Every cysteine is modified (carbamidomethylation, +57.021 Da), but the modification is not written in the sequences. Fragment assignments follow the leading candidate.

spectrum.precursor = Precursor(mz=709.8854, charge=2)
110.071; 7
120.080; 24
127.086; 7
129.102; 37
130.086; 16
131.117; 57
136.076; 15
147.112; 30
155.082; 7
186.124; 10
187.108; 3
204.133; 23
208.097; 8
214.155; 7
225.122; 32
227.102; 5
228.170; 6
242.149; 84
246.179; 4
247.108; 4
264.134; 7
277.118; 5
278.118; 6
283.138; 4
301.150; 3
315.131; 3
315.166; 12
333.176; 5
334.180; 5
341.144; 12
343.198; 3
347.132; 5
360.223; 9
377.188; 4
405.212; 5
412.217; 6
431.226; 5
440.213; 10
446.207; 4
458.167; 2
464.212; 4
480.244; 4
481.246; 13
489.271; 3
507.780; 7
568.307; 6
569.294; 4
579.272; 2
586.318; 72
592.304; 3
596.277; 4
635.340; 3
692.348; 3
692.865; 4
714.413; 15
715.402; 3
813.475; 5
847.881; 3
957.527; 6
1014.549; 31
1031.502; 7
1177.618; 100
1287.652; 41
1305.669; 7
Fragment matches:
y(1)-H2O 129.102
y(1)-NH3 130.086
Imm-Y 136.076
y(1) 147.112
internal SV 187.108
a(2) 214.155
b(2)-NH3 225.122
internal PE 227.102
y(2)-H2O 228.170
b(2) 242.149
y(2) 246.179
internal GGSV 301.150
internal PEN 341.144
y(3)-NH3 343.198
y(3) 360.223
b(3) 405.212
internal PENV 440.213
y(4) 489.271
y(10) 2+ 507.780
y(5)-H2O 568.307
y(5)-NH3 569.294
y(5) 586.318
y(6) 714.413
y(7) 813.475
y(9) 957.527
y(10) 1014.549
y(11) 1177.618
y(12)-H2O 1287.652
y(12) 1305.669
Interpretation: IQYGGSVKPENVK
Match probability: 99%
Formula: C63H103N17O20 | Calculated mass: 1417.7565 Da | Error: -0.2 ppm | Explained intensity: 68% | Bonds covered: 11 of 12 | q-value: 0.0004 | Observed mass: 1417.756 Da

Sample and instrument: Cleaved with trypsin. Note that the instrument was Q Exactive. The peak lists were processed by MaxQuant, which moves fragments of known charge to their 1+ m/z.